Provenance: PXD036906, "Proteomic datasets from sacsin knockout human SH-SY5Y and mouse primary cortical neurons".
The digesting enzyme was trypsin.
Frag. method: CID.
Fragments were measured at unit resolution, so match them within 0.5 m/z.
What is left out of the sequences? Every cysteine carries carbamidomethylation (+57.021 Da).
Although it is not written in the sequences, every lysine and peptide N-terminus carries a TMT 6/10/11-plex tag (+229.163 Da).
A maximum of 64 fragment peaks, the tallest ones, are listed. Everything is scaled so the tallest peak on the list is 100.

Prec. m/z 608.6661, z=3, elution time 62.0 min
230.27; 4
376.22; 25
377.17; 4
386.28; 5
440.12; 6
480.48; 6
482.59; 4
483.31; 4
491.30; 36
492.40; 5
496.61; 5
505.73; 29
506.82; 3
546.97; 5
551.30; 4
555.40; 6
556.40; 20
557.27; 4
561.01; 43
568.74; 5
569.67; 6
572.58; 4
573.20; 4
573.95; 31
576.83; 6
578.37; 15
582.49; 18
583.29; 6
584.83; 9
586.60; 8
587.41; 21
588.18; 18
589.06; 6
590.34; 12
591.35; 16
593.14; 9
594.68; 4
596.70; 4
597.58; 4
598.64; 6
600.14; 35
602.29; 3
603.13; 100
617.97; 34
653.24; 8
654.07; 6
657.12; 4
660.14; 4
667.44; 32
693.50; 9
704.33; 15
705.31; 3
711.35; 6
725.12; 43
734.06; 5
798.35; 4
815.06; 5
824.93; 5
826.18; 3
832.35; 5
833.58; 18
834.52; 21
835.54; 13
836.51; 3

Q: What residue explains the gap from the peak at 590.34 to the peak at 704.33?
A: The separation is 113.99, consistent with asparagine (N) at residue mass 114.04.

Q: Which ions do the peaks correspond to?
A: {"y1 +K": 376.22, "y2 +D": 491.30, "y3 +V": 590.34, "y4 +N": 704.33, "y5 +Q": 832.35, "b1 +R": 386.28, "b7(2+)": 561.01, "b8(2+) +N": 617.97, "b9(2+) +V": 667.44, "b10(2+) +D": 725.12, "y1 isotope": 377.17, "y2 isotope": 492.40, "y4 isotope": 705.31}

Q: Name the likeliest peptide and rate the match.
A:
  REGFCLQNVDK | confident

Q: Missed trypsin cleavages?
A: 1, on the C-terminal side of R1.

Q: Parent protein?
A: Ribosomal protein S6 kinase alpha-5 (Rps6ka5, Q8C050), residues 791 to 801.

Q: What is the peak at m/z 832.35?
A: The ion observed at m/z 832.35 is y5. It represents the last 5 residues (QNVDK), charge 1+.